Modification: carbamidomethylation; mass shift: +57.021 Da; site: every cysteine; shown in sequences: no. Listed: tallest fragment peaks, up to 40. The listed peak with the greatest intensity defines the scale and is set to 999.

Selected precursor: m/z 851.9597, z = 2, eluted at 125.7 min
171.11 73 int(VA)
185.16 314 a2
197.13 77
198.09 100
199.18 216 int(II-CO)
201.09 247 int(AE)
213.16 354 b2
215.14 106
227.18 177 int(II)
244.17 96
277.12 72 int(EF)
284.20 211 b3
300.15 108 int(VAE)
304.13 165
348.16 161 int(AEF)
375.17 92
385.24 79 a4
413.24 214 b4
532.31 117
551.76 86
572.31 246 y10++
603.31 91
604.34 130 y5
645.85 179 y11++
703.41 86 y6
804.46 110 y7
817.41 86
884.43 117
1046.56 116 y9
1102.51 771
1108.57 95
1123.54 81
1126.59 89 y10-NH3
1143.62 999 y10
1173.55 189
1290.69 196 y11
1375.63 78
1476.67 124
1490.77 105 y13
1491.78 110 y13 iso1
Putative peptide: LVAEFPNQTVCAIIK
Assignment confidence: confident, 99%
Next best: none in contention
Modified residues: only the fixed ones | Chemical formula: C77H127N19O22S | Calculated monoisotopic mass: 1701.9124 Da | Error: -4.4 ppm | Backbone bonds with an ion: 8 of 14 | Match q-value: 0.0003 | Protein's organism: Aquifex aeolicus | Order not fixed by the main ion series: L1-V2, N7-Q8, C11-K15

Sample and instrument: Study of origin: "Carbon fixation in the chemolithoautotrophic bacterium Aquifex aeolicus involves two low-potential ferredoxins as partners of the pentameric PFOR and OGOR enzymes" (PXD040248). The sample was sourced from Aquifex aeolicus. Experimental condition: strain: VF5; material: cells; medium: SME mineral medium with H2/CO2 and thiosulfate; time: late exponential phase; extract: soluble fraction. The sample was digested using trypsin. Mass spectrometer Q Exactive, fragmentation HCD.